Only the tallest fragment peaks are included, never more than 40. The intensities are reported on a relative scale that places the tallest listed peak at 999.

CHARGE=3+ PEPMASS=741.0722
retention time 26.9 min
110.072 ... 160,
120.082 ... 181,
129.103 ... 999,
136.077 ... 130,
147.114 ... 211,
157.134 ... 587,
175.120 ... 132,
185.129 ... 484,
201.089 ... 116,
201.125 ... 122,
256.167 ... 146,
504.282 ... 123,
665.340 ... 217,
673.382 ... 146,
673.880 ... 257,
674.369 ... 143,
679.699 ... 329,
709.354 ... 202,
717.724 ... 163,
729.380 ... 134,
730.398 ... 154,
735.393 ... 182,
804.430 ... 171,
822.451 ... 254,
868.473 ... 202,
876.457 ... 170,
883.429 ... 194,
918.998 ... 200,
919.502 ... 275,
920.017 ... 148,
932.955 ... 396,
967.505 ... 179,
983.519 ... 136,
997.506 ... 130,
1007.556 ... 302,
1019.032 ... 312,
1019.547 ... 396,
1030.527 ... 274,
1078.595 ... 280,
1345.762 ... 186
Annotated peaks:
147.11 y1 +K
709.35 y6
1007.56 y9 +GKI
504.28 y9^2
1078.60 y10 +A
1345.76 y13 +PGI
673.38 y13^2
804.43 y15^2 +DF
868.47 y16^2 +K
919.00 y17^2 +T
983.52 y18^2 +E
1019.03 y19^2 +A
679.70 y19^3
185.13 b2 +AL
256.17 b3 +A
729.38 b7
876.46 b8 +F
1030.53 b10 +PG
129.10 y1-18
157.13 a2
735.39 precursor-17^3
201.09 AE internal
120.08 F immonium
919.50 y17^2 M+1
Matches:
1. ALAETKDFPGIAGKINFTAEK - near certain
Modified residues: none
Chemical formula: C101H161N25O31
Calculated monoisotopic mass: 2220.1790 Da
Error: +7.1 ppm
Intensity explained: 67%
Bonds covered: 12 of 20
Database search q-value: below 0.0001
Protein's organism: Acididesulfobacillus acetoxydans
Observed mass: 2220.195 Da

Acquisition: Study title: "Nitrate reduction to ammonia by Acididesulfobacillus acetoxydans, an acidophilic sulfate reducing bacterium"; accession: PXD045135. Material from Acididesulfobacillus acetoxydans was analysed. The sample: strain: DSM 29876; material: cells; medium: anoxic basal medium with glycerol and yeast extract; time: mid-exponential phase; treatment: sulfate as electron acceptor (20 mM sulfate). Digestion was done with trypsin. Acquired on Orbitrap Exploris 480 with HCD.